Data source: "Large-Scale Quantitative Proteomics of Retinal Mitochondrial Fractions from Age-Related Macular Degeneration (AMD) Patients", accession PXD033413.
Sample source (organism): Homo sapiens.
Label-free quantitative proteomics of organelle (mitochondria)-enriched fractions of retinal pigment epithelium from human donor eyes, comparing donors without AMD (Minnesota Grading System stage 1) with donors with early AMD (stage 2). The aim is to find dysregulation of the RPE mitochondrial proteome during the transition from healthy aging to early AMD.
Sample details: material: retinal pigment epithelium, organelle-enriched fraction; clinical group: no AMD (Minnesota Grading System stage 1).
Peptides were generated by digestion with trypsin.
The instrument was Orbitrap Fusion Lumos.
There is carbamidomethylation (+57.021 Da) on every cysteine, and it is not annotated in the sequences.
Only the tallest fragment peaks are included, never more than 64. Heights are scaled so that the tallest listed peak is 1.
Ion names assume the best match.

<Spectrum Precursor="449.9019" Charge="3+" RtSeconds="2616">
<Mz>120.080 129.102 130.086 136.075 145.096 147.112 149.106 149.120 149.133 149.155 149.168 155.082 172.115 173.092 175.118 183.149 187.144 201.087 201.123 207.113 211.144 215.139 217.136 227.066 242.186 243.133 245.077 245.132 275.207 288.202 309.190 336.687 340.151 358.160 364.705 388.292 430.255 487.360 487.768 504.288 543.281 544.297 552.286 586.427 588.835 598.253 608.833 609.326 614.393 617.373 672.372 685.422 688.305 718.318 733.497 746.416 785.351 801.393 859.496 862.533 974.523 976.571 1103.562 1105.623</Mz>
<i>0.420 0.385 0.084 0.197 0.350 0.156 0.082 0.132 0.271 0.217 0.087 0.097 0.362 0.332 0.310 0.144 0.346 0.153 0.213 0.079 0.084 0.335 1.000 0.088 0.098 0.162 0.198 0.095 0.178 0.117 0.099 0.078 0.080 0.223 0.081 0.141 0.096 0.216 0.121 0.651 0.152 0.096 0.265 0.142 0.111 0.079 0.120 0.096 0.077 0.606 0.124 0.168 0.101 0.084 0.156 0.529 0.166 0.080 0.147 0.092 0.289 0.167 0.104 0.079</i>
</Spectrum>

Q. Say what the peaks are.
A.
mz,ion
175.118,y1+
504.288,y4+
617.373,y5+
309.190,y5++
746.416,y6+
859.496,y7+
430.255,y7++
974.523,y8+
487.768,y8++
1103.562,y9+
552.286,y9++
608.833,y10++
245.132,b2+
364.705,y6-H2O++
543.281,y9-H2O++
217.136,a2+
340.151,int. IED-H2O
358.160,int. IED

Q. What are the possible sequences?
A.
  MIEDLELSNKR 0.99
Likely also present: ATAENEFVVLKK (3+, m/z 450.25): y1+ 147.112, b2+ 173.092, y2+ 275.207, y3+ 388.292, y4+ 487.360, y5+ 586.427, y6+ 733.497, y7+ 862.533, y9+ 1105.623